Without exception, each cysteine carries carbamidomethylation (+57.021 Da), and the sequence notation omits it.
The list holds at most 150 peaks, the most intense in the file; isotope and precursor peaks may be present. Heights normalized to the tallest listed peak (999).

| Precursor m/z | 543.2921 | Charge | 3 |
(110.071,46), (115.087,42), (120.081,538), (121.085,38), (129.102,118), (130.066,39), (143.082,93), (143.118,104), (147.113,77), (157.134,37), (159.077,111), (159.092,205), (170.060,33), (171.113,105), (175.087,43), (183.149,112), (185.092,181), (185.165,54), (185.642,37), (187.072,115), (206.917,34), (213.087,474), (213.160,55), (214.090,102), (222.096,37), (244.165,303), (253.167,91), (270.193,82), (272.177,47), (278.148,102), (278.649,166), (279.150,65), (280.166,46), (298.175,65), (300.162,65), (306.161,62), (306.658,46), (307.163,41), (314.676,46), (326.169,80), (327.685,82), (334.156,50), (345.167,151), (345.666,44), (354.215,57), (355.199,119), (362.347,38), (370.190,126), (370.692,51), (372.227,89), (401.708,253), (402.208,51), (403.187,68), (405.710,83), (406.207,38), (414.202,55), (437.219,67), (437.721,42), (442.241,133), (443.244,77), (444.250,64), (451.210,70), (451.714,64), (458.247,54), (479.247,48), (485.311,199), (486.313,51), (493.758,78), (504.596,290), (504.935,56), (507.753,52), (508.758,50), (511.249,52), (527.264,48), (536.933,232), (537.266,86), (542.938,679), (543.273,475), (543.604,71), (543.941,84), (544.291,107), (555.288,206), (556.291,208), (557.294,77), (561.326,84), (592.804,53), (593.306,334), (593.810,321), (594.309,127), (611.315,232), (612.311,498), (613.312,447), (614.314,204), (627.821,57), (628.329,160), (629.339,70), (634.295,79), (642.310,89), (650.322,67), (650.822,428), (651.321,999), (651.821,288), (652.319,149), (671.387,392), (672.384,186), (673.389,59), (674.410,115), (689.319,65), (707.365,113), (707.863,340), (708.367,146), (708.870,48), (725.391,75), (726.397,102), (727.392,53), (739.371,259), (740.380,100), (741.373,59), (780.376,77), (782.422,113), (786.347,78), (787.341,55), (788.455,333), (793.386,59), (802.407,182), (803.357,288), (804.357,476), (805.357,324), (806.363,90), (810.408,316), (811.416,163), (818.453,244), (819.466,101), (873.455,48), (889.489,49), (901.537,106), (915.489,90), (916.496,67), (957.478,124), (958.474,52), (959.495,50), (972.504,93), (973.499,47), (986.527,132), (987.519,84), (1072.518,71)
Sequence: LRPEDQAFWLQPK, probability 99%
Calculated mass: 1626.8518 Da | Error: +1.6 ppm | Backbone bonds with an ion: 9 of 12 | Source protein: Stabilin 1 (Stab1, D3ZWH1) | Position in protein: 1136-1148 | Species: Rattus norvegicus | Precursor neutral mass: 1626.854 Da | Order not shown by the fragments: L1-R2, P3-D5
Annotation:
120.08	imm F
121.09	imm F iso1
129.10	y1-H2O
147.11	y1
159.09	imm W
244.17	y2
253.17	b2-NH3
270.19	b2
306.16	b5^2+
327.69	y5-NH3^2+
354.22	y3-H2O
355.20	y3-NH3
370.19	b6^2+
370.69	b6^2+ iso1
372.23	y3
405.71	b7^2+
479.25	b8^2+
485.31	y4
486.31	y4 iso1
593.31	b5-H2O
594.31	b5-H2O iso1
611.32	b5
671.39	y5
672.38	y5 iso1
673.39	y5 iso2
739.37	b6
740.38	b6 iso1
741.37	b12^2+
793.39	b7-NH3
810.41	b7
811.42	b7 iso1
818.45	y6
889.49	y7
957.48	b8
958.47	b8 iso1

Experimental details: Derived from Rattus norvegicus. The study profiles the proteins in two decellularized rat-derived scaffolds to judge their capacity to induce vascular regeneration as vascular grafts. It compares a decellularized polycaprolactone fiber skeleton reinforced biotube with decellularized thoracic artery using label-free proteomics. The sample: material: decellularized polycaprolactone fiber reinforced biotube. Proteins were proteolysed with trypsin. The instrument was Orbitrap Fusion, and the fragmentation method was HCD.